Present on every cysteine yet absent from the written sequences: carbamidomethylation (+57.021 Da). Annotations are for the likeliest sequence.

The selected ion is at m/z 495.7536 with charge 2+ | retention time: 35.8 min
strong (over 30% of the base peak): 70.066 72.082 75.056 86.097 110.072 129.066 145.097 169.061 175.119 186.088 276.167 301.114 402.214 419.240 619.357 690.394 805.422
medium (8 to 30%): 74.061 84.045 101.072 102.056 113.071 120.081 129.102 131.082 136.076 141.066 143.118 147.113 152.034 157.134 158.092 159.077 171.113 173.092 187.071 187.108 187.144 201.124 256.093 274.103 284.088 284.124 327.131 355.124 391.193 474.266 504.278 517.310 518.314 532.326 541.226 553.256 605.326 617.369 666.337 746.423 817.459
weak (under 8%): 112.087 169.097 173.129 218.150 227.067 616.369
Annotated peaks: y(1)+ (175.119), y(3)+ (419.240), y(4)+ (532.326), y(5)+ (619.357), y(6)+ (690.394), y(7)+ (805.422), b(2)+ (186.088), b(3)+ (301.114), y(3)-NH3+ (402.214), b(2)-NH3+ (169.061), b(3)-NH3+ (284.088), b(4)-NH3+ (355.124), a(2)+ (158.092), internal-AS-CO (131.082), internal-AS-H2O (141.066), internal-AS (159.077), internal-SL-CO (173.129), internal-DA (187.071), internal-SL (201.124), internal-DAS-H2O (256.093), internal-DAS (274.103), imm P (70.066), imm Q-NH3 (84.045), imm L/I (86.097), imm Q (101.072), imm R-NH3 (112.087), imm F (120.081)
ID: GQDASLPFR (99%)
Calculated mass: 989.4930 Da
Precursor error: -0.4 ppm
Bond coverage: 6 of 8
Protein match: Lipoprotein (FRAAL6195, Q0RCK6)
Location: 43-51
Organism: Frankia alni
Measured neutral mass: 989.493 Da
Order not shown by the fragments: G1-Q2, P7-F8

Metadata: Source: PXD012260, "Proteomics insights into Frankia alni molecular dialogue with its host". organism=Frankia alni ACN14a. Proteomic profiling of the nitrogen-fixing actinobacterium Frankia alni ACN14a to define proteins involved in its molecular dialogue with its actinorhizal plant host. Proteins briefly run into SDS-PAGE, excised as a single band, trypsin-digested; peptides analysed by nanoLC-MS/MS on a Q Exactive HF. Sample conditions: strain: ACN14a. The peptides result from digestion with trypsin.